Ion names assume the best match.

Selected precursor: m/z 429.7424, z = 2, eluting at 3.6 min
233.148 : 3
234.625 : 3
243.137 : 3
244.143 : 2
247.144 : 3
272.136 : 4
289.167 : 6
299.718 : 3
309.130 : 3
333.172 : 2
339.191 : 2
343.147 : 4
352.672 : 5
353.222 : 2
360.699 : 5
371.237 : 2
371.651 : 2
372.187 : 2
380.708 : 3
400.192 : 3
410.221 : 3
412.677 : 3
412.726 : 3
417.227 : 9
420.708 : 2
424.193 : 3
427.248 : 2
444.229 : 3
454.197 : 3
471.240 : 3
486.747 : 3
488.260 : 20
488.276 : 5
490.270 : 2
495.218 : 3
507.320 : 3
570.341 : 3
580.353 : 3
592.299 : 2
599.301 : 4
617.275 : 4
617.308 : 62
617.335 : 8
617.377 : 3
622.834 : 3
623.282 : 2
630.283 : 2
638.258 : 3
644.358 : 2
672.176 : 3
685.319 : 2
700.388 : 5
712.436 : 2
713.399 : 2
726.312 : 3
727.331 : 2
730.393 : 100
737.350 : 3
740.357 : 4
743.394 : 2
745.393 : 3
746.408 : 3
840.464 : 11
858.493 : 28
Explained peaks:
| m/z | ion |
|---|---|
| 289.17 | y(3) +GGR |
| 417.23 | y(4) +Q |
| 488.26 | y(5) +A |
| 617.31 | y(6) +E |
| 730.39 | y(7) +L |
| 371.24 | b(3) +KLE |
| 570.34 | b(5) +AQ |
| 272.14 | y(3)-NH3 |
| 471.24 | y(5)-NH3 |
| 599.30 | y(6)-H2O |
| 353.22 | b(3)-H2O |
| 858.49 | precursor |
| 243.14 | internal LE |
ID: KLEAQGGR
Estimated confidence: very strong
Error: -1.9 ppm
Explained intensity: 60%
Backbone bonds with an ion: 5 of 7
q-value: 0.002
Measured neutral mass: 857.470 Da
Order not shown by the fragments: G6-R8

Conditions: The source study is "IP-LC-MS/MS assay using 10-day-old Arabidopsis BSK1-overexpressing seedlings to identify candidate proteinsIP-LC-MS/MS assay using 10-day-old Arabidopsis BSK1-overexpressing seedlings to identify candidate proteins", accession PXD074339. Sample species: Arabidopsis thaliana. Conditions of this sample: material: seedlings; time: 10 days; extract: anti-GFP immunoprecipitation. The protease used was trypsin. Instrument = timsTOF Pro; fragmentation = CID.